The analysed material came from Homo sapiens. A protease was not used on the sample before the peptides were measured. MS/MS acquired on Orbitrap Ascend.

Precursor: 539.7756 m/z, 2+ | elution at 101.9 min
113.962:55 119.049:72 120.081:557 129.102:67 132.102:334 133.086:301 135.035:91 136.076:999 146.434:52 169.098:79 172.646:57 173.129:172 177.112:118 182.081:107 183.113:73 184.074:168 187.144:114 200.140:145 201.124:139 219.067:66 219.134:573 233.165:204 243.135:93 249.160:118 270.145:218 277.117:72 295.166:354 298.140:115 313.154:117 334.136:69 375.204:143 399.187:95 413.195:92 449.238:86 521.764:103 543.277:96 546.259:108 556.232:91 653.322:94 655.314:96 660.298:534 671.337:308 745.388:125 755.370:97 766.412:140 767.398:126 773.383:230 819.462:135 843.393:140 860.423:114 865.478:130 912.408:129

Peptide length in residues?
10 residues long.

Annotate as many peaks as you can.
m/z 132.102: y1
m/z 219.134: y2
m/z 270.145: b3
m/z 399.187: b4
m/z 546.259: b5
m/z 660.298: b6
m/z 773.383: b7
m/z 860.423: b8
m/z 201.124: y2-H2O
m/z 755.370: b7-H2O
m/z 843.393: b8-NH3
m/z 745.388: a7
m/z 298.140: internal PAE
m/z 375.204: internal FNL
m/z 120.081: immonium F

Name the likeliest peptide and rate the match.
TPAEFNLSSL
How sure: 99%

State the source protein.
Rho family-interacting cell polarization regulator 2 (RIPOR2, Q9Y4F9), residues 462 to 471.